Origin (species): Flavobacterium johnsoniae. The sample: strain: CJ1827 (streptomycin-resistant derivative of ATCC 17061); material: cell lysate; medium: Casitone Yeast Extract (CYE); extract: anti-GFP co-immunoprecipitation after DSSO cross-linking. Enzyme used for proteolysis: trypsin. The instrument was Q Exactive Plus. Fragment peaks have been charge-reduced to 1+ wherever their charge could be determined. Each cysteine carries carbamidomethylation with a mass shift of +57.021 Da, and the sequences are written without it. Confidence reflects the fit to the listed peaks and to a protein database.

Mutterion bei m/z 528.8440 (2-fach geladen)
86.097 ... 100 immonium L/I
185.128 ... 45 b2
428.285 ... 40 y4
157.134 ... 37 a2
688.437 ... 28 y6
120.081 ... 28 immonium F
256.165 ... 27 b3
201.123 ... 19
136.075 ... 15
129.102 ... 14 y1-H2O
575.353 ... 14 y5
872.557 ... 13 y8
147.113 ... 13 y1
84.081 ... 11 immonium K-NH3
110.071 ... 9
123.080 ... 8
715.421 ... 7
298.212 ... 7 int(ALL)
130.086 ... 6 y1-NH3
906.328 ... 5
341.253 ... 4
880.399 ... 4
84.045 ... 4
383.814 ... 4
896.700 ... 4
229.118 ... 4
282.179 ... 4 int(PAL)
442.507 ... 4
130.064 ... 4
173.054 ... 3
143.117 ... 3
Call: LAALLFPALK (99%)
Mods: none
Calculated mass: 1055.6743 Da
Mass error: -0.8 ppm
Explained intensity: 79%
Protein match: Uncharacterized protein (SAMN05444388_104162, A0A1M5MFV1)
Residues: 219-228
Observed mass: 1055.673 Da